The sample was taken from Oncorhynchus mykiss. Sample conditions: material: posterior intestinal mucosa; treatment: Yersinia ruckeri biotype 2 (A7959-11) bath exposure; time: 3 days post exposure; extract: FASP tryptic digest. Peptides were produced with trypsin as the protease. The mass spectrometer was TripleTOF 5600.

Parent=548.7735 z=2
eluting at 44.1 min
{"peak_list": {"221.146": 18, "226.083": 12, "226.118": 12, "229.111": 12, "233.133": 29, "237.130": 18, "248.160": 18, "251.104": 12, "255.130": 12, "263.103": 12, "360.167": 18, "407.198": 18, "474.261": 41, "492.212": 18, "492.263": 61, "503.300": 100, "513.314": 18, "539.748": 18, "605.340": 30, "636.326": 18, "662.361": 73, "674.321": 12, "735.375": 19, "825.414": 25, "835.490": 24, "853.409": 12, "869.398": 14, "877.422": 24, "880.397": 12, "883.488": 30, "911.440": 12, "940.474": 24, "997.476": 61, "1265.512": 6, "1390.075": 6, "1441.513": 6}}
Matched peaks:
492.212 → b5
492.263 → y4
605.340 → y5
662.361 → y6
825.414 → y7
997.476 → y9
Best candidate: VGDYGIGPYR
Conf.: 0.99
PTMs: none | Calculated mass: 1095.5349 Da | Mass error: -2.2 ppm | Intensity explained: 31% | Backbone bonds with an ion: 5 of 9 | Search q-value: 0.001 | Order not shown by the fragments: G2-D3, G7-R10